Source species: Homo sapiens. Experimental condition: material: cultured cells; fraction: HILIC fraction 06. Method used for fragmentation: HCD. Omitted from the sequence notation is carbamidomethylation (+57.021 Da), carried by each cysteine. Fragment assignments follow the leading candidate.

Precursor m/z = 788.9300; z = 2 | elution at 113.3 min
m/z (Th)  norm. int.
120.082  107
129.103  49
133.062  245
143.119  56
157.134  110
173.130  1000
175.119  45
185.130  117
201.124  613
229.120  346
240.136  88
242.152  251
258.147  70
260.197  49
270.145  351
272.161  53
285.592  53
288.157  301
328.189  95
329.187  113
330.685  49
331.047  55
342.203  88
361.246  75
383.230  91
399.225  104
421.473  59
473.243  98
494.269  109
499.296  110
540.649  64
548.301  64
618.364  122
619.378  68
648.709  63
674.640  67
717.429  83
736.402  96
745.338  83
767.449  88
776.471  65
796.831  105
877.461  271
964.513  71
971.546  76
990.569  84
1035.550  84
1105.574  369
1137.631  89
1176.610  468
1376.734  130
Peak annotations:
m/z 129.10: y(1)-H2O
m/z 157.13: internal-LA-CO
m/z 173.13: a(2)
m/z 185.13: internal-LA
m/z 201.12: b(2)
m/z 229.12: internal-DL
m/z 260.20: y(2)
m/z 270.15: b(3)-H2O
m/z 272.16: internal-SLA
m/z 288.16: b(3)
m/z 361.25: y(3)
m/z 383.23: b(4)-H2O
m/z 618.36: y(5)
m/z 717.43: y(6)
m/z 736.40: y(13)-H2O 2+
m/z 877.46: y(7)
m/z 1105.57: y(9)
m/z 1176.61: y(10)
m/z 1376.73: y(12)
Sequence: SLSLADLCVWATLK
Confidence: 99%
Calculated monoisotopic mass: 1575.8331 Da; Precursor error: +7.8 ppm; Matched intensity: 62%; Species: Homo sapiens; Measured neutral mass: 1575.845 Da; Order taken from the database: S1-L2, D6-L7, W10-A11, L13-K14